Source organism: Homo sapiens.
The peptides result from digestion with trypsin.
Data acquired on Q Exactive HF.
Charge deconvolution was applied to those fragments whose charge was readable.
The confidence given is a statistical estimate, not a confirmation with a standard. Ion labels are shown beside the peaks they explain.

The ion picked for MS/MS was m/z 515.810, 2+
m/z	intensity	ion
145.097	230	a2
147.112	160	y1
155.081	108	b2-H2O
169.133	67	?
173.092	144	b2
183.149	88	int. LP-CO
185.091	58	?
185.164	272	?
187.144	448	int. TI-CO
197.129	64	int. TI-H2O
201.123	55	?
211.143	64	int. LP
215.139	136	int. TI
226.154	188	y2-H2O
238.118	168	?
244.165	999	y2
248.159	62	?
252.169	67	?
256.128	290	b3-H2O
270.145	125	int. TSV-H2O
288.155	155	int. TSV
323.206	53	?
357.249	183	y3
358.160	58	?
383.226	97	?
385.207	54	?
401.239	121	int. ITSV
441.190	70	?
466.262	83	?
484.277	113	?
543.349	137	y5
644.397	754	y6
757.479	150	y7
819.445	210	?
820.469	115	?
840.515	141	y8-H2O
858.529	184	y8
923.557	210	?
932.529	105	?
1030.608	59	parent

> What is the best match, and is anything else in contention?
1. ATTITSVLPK	0.99

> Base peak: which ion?
It is y2 at m/z 244.165: the last 2 residues (PK), charge 1+.

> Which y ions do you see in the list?
y1, y2, y3, y5, y6, y7 and y8.

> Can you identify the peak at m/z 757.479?
m/z 757.479 is y7: the last 7 residues (ITSVLPK), charge 1+.

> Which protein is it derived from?
Carbamoyl-phosphate synthase [ammonia], mitochondrial (CPS1, P31327), residues 403 to 412.